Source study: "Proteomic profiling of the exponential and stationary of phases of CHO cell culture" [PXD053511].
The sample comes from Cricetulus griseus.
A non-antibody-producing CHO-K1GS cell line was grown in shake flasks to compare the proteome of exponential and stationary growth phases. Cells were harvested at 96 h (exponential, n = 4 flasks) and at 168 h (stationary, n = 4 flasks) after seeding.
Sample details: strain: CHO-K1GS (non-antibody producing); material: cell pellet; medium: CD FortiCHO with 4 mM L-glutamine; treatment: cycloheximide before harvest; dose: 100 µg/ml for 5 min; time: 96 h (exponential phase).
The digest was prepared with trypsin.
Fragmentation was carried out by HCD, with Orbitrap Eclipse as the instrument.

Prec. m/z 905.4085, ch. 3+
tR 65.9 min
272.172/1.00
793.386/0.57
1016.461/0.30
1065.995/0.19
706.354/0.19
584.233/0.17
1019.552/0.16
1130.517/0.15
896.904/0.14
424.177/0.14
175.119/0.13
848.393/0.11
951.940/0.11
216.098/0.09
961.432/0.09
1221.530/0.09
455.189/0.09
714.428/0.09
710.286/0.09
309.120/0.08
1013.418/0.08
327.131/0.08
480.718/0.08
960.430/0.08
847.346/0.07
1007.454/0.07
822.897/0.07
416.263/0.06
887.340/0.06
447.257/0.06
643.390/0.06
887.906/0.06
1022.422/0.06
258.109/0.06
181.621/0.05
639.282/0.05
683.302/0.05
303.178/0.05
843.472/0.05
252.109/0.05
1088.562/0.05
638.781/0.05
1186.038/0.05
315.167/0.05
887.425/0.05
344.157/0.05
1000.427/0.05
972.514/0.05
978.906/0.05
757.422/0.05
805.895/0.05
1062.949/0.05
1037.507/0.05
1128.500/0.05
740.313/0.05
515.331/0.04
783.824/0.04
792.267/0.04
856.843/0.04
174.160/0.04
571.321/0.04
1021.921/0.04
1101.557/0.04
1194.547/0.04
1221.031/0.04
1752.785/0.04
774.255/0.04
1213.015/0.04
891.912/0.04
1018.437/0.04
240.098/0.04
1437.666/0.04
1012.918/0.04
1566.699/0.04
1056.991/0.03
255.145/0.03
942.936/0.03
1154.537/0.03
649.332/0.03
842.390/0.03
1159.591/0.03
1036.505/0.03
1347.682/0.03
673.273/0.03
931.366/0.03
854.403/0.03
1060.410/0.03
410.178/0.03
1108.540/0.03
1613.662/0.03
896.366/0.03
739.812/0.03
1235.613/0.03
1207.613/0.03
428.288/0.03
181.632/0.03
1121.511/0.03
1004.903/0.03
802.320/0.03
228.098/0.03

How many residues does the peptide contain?
22 residues.

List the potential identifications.
(pyro)-QSQQEVEEEEREEEEEAQVIQR
Posterior probability: 99%

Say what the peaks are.
y16 2+ 1016.461 | y17 2+ 1065.995 | b5 584.233 | y18 2+ 1130.517 | y1 175.119 | y15 2+ 951.940 | b4 455.189 | y6 714.428 | b3-H2O 309.120 | b3 327.131 | y16-H2O 2+ 1007.454 | y13 2+ 822.897 | y3 416.263 | y5 643.390 | b6 683.302 | y2 303.178 | y7 843.472 | y19-NH3 2+ 1186.038 | y14 2+ 887.425 | int. SQQ 344.157 | y8 972.514 | y4 515.331 | y9 1101.557 | y19 2+ 1194.547 | y17-H2O 2+ 1056.991 | y15-H2O 2+ 942.936 | b13 1613.662 | y18-H2O 2+ 1121.511
Probable co-eluting peptide: HNNDTQHIWESDSNEFSVIADPR/3 at m/z 904.41, with b2 252.109 | y2 272.172 | y5 571.321 | b6 710.286 | y7 757.422 | b7 847.346 | b8 960.430